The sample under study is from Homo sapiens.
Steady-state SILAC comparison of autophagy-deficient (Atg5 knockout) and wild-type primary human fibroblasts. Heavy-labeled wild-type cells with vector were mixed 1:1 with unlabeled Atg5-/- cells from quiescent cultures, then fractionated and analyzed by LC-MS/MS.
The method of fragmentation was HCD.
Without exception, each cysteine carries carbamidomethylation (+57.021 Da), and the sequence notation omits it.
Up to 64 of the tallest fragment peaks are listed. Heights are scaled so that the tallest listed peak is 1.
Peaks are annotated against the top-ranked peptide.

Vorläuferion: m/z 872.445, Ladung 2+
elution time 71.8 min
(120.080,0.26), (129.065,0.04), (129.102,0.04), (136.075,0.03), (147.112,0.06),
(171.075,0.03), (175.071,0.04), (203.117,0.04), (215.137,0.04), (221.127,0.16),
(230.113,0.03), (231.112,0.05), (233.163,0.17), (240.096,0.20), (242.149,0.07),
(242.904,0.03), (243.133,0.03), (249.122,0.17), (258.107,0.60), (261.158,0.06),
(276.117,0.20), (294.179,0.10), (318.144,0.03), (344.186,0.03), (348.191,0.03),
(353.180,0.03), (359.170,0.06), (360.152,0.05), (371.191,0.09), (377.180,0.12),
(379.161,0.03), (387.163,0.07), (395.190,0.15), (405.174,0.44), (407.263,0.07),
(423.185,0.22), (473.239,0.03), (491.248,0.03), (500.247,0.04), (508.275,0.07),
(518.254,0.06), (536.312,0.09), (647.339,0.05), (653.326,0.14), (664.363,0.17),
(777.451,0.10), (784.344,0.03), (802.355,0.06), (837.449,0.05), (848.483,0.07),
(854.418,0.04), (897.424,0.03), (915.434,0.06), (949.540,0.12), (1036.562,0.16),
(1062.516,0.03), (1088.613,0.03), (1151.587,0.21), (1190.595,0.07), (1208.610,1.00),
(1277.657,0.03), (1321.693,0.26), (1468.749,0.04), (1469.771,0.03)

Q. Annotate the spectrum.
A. y11 (1208.610) | b3-H2O (258.107) | b4-H2O (405.174) | imm. F (120.080) | y12 (1321.693) | b4 (423.185) | y10 (1151.587) | b3 (276.117) | y5 (664.363) | internal-FI-CO (233.163) | internal-TF (249.122) | y9 (1036.562) | internal-TF-CO (221.127) | a4 (395.190) | y2 (294.179) | y6 (777.451) | internal-IQE (371.191) | internal-IQ (242.149) | y11-H2O (1190.595) | y3 (407.263) | y7 (848.483) | b5-H2O (518.254) | internal-FI (261.158) | y1 (147.112) | y5-NH3 (647.339) | internal-TF-H2O (231.112) | y13 (1468.749) | y1-H2O (129.102) | internal-EL-CO (215.137) | b2 (175.071) | internal-EL (243.133) | internal-IQE-H2O (353.180)

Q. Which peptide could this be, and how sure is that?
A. SSTFIGN[+0.9840]STAIQELFK, 99%

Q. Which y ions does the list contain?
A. y1, y2, y3, y5, y6, y7, y9, y10, y11, y12 and y13.

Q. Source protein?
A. Tubulin beta-3 chain (TUBB3, Q13509), residues 364 to 379.

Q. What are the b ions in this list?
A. b2, b3 and b4.